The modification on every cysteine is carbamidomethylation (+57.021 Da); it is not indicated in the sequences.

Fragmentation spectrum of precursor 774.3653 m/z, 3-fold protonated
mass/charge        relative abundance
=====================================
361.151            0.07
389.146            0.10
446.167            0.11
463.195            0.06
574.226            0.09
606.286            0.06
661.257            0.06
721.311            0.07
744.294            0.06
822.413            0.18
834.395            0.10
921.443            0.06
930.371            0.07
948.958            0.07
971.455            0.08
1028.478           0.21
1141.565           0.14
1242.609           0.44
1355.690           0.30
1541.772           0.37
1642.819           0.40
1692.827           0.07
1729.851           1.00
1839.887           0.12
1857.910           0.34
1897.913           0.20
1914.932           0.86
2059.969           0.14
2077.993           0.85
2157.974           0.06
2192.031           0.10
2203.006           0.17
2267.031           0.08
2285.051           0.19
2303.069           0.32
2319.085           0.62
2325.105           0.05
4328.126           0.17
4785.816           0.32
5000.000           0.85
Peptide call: ENYGQSTWITLGHLDQDSTR
Confidence: 0.99
Chemical formula: C99H149N29O36 | Calculated monoisotopic mass: 2320.0720 Da | Bond coverage: 15 of 19 | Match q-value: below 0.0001 | Protein match: Sodefrin repeats C (B3VZZ3) | Protein positions: 581-600 | Measured neutral mass: 2320.074 Da
Marked peaks: y5 (606.286), y6 (721.311), y7 (834.395), y8 (971.455), y9 (1028.478), y10 (1141.565), y11 (1242.609), y12 (1355.690), y13 (1541.772), y14 (1642.819), y15 (1729.851), y16 (1857.910), y17 (1914.932), y18 (2077.993), y19 (2192.031), y16-H2O (1839.887), y17-NH3 (1897.913), y17-H2O²⁺ (948.958), y18-H2O (2059.969), b3-H2O (389.146), b4-H2O (446.167), b5-H2O (574.226), b6-H2O (661.257), internal NYGQ (463.195)

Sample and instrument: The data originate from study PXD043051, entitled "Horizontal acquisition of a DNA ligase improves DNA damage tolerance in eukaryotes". Organism: Adineta vaga. Recorded for this sample: material: whole animal soluble protein extract. enzyme=trypsin. Recorded on timsTOF Pro.